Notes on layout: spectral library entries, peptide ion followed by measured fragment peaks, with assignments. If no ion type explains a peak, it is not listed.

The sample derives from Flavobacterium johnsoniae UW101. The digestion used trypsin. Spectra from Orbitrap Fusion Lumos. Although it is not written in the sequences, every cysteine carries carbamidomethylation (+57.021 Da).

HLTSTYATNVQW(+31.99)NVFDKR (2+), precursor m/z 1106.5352
175.118 27 y1
223.154 70 a2
251.149 100 b2
303.213 89 y2
352.197 9 b3
418.238 5 y3
421.217 4 b4-H2O
522.264 6 b5-H2O
565.305 6 y4
664.375 5 y5
675.344 5 a6
685.326 8 b6-H2O
703.338 5 b6
761.390 10 y6-NH3
774.373 9 b7
778.416 40 y6
989.461 5 b9
996.484 10 y7
1088.532 7 b10
1097.527 5 p-H2O++
1124.540 18 y8
1223.612 7 y9
1320.629 4 y10-NH3
1337.649 10 y10
1438.694 20 y11
1509.735 17 y12
1672.795 11 y13
1860.876 8 y15
1944.898 5 y16-NH3
1961.924 18 y16
Confidence in the match: 0.90